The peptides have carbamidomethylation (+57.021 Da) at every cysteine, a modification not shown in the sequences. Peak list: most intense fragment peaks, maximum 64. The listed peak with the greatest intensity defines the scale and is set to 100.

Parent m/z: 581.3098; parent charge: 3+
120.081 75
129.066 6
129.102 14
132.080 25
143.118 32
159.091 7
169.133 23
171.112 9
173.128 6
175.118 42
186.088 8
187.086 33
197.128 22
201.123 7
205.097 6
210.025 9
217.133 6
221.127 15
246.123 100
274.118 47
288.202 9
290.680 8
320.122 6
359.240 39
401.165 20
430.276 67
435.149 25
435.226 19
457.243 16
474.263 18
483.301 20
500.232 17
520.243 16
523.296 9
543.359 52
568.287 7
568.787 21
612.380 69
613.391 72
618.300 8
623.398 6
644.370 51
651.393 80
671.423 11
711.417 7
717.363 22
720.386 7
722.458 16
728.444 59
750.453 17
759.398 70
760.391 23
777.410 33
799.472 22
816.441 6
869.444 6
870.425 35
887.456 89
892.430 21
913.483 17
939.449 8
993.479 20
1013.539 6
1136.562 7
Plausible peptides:
1. VGDEVIDGSAAGQLAALR: 0.99
Mods: none
Chemical formula: C73H124N22O27
Monoisotopic mass: 1740.9006 Da
Intensity explained: 22%
Backbone bonds with an ion: 10 of 17
From protein: ATP synthase subunit delta (atpH, A0A9R0P4Z2)
Residues whose order the peaks leave open: V1-E4, I6-A10
Ions assigned:
* 430.276 = y4
* 728.444 = y7
* 543.359 = y5
* 175.118 = y1
* 359.240 = y3
* 799.472 = y8
* 401.165 = b4
* 500.232 = b5
* 129.102 = a2
* 671.423 = y6
* 288.202 = y2
* 711.417 = y7-NH3

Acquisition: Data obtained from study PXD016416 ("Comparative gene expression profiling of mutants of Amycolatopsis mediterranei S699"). The sample originates from Amycolatopsis mediterranei S699. Recorded for this sample: material: cells. The digesting enzyme was trypsin. Spectrometer: Q Exactive.